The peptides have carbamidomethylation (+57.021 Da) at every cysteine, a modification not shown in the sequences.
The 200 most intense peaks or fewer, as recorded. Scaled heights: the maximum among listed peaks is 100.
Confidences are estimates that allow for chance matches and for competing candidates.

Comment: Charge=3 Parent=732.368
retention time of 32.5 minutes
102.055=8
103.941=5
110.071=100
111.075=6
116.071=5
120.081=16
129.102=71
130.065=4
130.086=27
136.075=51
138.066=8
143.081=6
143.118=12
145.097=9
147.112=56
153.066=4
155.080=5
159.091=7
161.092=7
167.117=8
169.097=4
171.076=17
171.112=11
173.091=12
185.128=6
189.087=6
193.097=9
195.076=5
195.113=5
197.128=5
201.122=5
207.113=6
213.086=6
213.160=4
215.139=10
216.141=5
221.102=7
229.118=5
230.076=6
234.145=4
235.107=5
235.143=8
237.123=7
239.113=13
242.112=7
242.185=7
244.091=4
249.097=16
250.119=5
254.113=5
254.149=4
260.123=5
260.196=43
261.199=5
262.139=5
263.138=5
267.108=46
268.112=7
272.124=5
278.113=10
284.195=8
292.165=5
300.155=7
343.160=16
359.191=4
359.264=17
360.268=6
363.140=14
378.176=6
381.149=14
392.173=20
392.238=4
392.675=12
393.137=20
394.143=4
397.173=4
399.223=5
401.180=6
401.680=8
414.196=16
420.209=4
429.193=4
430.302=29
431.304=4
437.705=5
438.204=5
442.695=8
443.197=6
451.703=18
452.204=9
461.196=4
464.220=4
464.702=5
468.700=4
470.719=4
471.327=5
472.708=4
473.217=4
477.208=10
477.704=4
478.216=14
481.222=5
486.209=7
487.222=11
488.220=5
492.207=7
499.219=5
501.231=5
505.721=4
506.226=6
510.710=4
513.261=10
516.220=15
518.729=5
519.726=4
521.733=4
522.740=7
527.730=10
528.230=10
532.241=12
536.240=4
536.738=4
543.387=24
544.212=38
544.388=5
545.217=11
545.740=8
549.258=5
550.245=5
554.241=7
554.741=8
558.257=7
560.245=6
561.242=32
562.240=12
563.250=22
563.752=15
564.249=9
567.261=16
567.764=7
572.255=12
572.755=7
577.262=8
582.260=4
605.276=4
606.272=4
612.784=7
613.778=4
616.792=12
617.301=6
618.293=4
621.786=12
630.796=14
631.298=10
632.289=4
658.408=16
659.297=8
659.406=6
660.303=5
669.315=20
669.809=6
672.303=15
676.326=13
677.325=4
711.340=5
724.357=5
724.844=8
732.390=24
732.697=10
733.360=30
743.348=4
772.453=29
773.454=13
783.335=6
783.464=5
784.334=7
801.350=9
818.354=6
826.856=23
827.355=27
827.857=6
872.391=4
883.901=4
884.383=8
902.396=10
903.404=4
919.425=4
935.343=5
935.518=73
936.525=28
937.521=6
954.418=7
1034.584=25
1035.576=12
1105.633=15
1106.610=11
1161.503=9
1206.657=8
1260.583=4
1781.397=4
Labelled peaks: 147.112 -> y1, 260.196 -> y2, 359.264 -> y3, 430.302 -> y4, 543.387 -> y5, 658.408 -> y6, 772.453 -> y7, 935.518 -> y8, 1034.584 -> y9, 1105.633 -> y10, 1206.657 -> y11, 267.108 -> b2, 381.149 -> b3, 544.212 -> b4, 672.303 -> b5, 801.350 -> b6, 401.180 -> b6^2, 902.396 -> b7, 451.703 -> b7^2, 545.740 -> b9^2, 1161.503 -> b10, 1260.583 -> b11, 630.796 -> b11^2, 826.856 -> b14^2, 129.102 -> y1-H2O, 130.086 -> y1-NH3, 242.185 -> y2-H2O, 249.097 -> b2-H2O, 363.140 -> b3-H2O, 783.335 -> b6-H2O, 784.334 -> b6-NH3, 392.173 -> b6-H2O^2, 884.383 -> b7-H2O, 442.695 -> b7-H2O^2, 486.209 -> b8-H2O^2, 536.738 -> b9-H2O^2, 572.255 -> b10-H2O^2, 621.786 -> b11-H2O^2, 818.354 -> b14-NH3^2, 239.113 -> a2, 516.220 -> a4, 143.118 -> internal AV-CO, 145.097 -> internal TA-CO, 155.080 -> internal TA-H2O, 161.092 -> internal TS-CO, 171.076 -> internal TS-H2O, 171.112 -> internal AV, 173.091 -> internal TA, 185.128 -> internal IA, 189.087 -> internal TS, 201.122 -> internal DI-CO, 213.160 -> internal VL, 229.118 -> internal DI, 230.076 -> internal ND, 235.143 -> internal VY-CO, 242.112 -> internal STA-H2O, 244.091 -> internal EN, 250.119 -> internal NY-CO, 260.123 -> internal STA, 263.138 -> internal VY, 278.113 -> internal NY, 284.195 -> internal IAV, 292.165 -> internal YK, 300.155 -> internal DIA, 343.160 -> internal NDI, 359.191 -> internal KET, 393.137 -> internal YND, 399.223 -> internal DIAV, 414.196 -> internal NDIA, 492.207 -> internal VYND, 506.226 -> internal YNDI, 102.055 -> immonium E, 110.071 -> immonium H, 136.075 -> immonium Y, 111.075 -> immonium H+i, 261.199 -> y2+i, 268.112 -> b2+i, 360.268 -> y3+i, 392.675 -> b6-H2O^2+i, 394.143 -> internal YND+i, 431.304 -> y4+i, 443.197 -> b7-H2O^2+i, 452.204 -> b7^2+i, 544.388 -> y5+i, 545.217 -> b4+i, 572.755 -> b10-H2O^2+i, 631.298 -> b11^2+i, 659.406 -> y6+i, 773.454 -> y7+i, 827.355 -> b14^2+i, 827.857 -> b14^2+2i, 903.404 -> b7+i, 936.525 -> y8+i, 937.521 -> y8+2i
Leading candidate: HENYKETSTAVYNDIAVLK (near certain, 99%)
Mods: none; Elemental formula: C97H151N25O33; Intensity explained: 64%; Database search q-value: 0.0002; Source protein: trypsin (habp2, A0A1S3N3C0); Residues: 462-480; Measured neutral mass: 2194.082 Da; Stretches of unproven order: H1-E2

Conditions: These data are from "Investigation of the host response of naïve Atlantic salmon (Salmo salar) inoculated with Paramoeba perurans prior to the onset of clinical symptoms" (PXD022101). In terms of species, the sample is from Salmo salar. Experimental condition: material: blood serum. Protease for the digest: trypsin. These are HCD spectra acquired on Q Exactive.